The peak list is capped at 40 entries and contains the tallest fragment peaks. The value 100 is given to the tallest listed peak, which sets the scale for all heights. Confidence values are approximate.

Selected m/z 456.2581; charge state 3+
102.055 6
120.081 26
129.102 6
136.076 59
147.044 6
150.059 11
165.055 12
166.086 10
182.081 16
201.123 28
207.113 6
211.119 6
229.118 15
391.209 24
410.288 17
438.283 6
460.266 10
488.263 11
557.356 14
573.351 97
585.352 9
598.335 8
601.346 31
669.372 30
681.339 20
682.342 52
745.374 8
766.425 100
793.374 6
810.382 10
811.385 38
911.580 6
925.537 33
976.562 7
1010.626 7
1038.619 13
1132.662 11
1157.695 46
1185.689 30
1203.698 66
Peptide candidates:
* YARPLPARLFY	high, 99%
Mods: none
Chemical formula: C67H99N17O14
Theoretical neutral mass: 1365.7557 Da
Bond coverage: 10 of 10
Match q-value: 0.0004
Protein match: Membrane-bound acylglycerophosphatidylinositol O-acyltransferase MBOAT7 (MBOAT7, Q96N66)
Precursor neutral mass: 1365.752 Da
Peak annotations:
102.055 6 ?
120.081 26 immonium F
129.102 6 ?
136.076 59 immonium Y
147.044 6 ?
150.059 11 ?
165.055 12 ?
166.086 10 ?
182.081 16 y1
201.123 28 ?
207.113 6 a2
211.119 6 ?
229.118 15 ?
391.209 24 b3
410.288 17 ?
438.283 6 int(ARPL)
460.266 10 a4
488.263 11 b4
557.356 14 ?
573.351 97 a5
585.352 9 int(PARLF)
598.335 8 y4
601.346 31 b5
669.372 30 y5
681.339 20 ?
682.342 52 ?
745.374 8 ?
766.425 100 y6
793.374 6 ?
810.382 10 ?
811.385 38 ?
911.580 6 ?
925.537 33 b8
976.562 7 y8
1010.626 7 a9
1038.619 13 b9
1132.662 11 y9
1157.695 46 a10
1185.689 30 b10
1203.698 66 y10

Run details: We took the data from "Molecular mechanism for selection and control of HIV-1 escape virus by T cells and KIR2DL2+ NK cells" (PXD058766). Species listed for the study: Homo sapiens and Human immunodeficiency virus 1. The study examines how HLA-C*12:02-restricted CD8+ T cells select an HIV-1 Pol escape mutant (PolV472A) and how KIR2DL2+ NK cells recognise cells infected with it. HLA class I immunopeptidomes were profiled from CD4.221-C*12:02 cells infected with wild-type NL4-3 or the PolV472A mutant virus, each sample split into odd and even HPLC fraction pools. The sample: strain: CD4.221-C*12:02; material: B lymphoblastoid cells; treatment: HIV-1 NL4-3 PolV472A infection; genotype: virus Pol V472A mutant; time: 3 days post infection; extract: HLA class I peptides (W6/32 immunoprecipitation); fraction: even fraction pool. Note that the peptides were measured with no protease digestion. The spectra were recorded on Q Exactive HF.